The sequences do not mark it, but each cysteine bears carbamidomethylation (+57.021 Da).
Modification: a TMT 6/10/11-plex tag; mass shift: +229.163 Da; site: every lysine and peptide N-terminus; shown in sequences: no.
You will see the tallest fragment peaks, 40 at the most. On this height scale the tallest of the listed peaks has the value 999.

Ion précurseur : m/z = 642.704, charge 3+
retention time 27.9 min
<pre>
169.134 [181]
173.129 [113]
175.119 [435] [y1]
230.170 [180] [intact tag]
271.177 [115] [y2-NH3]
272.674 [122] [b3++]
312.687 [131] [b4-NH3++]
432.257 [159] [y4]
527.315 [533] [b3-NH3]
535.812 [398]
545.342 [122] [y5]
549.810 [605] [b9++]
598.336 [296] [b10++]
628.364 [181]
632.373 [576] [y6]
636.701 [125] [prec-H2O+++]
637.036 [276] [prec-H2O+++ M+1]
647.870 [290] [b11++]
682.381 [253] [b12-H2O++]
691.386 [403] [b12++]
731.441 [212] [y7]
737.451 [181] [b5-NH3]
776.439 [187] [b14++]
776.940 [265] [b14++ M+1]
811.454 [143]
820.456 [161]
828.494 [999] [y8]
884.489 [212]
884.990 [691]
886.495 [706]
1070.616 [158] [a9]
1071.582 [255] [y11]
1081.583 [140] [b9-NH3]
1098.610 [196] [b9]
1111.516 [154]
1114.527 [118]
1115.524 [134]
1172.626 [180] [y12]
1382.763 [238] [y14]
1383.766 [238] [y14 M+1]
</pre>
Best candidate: SARPLTGGEPVSLGSLR
Confidence: 0.99
Close rivals: none close
Formula: C80[13C]4H145N24[15N]O26
Theoretical neutral mass: 1925.0897 Da
Explained intensity: 71%
Bonds covered: 10 of 16
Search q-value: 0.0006
Source protein: Glutathione peroxidase 1 (Gpx1, P11352)
Precursor neutral mass: 1925.090 Da
Residues whose order the peaks leave open: S1-R3, P4-L5, G7-E9, S15-L16

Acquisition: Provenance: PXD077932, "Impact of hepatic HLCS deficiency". The origin of the sample is Mus musculus. The sample: run type: fraction series; material: liver; genotype: Hlcs floxed; time: 24 h fasted; tmt mix: eGFP-injected control and iCre-injected Hlcs liver knockout; fraction: 1. The peptides result from digestion with trypsin. Fragmentation: HCD; instrument: Orbitrap Fusion Lumos.